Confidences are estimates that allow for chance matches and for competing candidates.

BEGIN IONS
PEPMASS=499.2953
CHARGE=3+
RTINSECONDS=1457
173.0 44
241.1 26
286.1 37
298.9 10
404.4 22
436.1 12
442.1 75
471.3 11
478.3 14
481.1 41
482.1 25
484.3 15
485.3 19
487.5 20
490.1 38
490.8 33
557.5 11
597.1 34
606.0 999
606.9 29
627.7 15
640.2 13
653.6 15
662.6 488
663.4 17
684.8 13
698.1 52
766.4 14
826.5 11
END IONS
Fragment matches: 606.0 y10 2+, 404.4 y10 3+, 662.6 y11 2+ +I, 698.1 y12 2+ +A, 173.0 b2 +TA, 286.1 b3 +I
Plausible peptides: {"TAIPIEKEEPIKK": "99%"}
PTMs: none
Calculated mass: 1494.8657 Da
Observed mass: 1494.864 Da
Residues whose order the peaks leave open: P4-K13

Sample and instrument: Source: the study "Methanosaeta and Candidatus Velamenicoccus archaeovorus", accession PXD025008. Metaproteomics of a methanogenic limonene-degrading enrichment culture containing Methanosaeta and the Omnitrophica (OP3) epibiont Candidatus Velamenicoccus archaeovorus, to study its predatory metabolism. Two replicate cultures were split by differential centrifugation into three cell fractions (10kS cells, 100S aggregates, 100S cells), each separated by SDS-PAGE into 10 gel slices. Sample conditions: run type: fraction series; organism: Methanosaeta and Candidatus Velamenicoccus archaeovorus (enrichment culture); material: cells; medium: methanogenic medium with limonene as carbon source; extract: 10 000 S pellet (10kS cells); fraction: gel slice 01. Proteins were subjected to digestion with trypsin. The measurements used LTQ Orbitrap Velos as the mass spectrometer and CID for fragmentation. Fragment masses are of low resolution, good to about 0.5 m/z.